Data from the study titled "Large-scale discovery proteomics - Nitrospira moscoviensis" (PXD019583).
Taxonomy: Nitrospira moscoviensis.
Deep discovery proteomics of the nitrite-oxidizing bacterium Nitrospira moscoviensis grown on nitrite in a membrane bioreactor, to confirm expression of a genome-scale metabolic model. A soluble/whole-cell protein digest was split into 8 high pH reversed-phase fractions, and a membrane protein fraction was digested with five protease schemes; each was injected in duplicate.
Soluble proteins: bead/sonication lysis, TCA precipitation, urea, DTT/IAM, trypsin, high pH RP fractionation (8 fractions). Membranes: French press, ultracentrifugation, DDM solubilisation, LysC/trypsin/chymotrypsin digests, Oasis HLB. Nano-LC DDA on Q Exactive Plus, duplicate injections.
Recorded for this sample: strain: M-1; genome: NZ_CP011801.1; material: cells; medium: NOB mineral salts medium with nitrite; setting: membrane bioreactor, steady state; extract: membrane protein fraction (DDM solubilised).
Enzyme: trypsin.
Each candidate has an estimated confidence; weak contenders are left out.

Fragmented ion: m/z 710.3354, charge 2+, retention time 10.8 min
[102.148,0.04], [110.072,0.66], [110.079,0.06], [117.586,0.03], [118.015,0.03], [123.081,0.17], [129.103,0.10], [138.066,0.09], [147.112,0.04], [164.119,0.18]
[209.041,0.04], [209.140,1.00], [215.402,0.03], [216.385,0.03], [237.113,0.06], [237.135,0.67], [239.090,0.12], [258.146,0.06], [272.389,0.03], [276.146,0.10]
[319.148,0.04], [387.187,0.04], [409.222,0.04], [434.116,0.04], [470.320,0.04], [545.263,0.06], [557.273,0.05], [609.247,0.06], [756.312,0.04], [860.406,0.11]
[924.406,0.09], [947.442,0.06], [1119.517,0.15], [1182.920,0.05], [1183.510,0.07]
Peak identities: 147.112: y1+ +K; 609.247: y5+; 756.312: y6+ +F; 924.406: y8+ +PA; 1183.510: y11+ +TAS; 237.135: b2+ +HV; 409.222: b4+ +TA; 258.146: y2-H2O+; 387.187: y3-H2O+; 860.406: y8-CH4SO+; 947.442: y9-CH4SO+; 1119.517: y11-CH4SO+; 209.140: a2+; 110.072: immonium H
Leading candidate: HVTASPAFGM[Oxidation]EEK
Estimated probability: 0.99
Alternative assignments: none
Molecular formula: C61H94N16O21S | Precursor error: +4.4 ppm | Bonds covered: 6 of 12 | Protein's organism: Nitrospira moscoviensis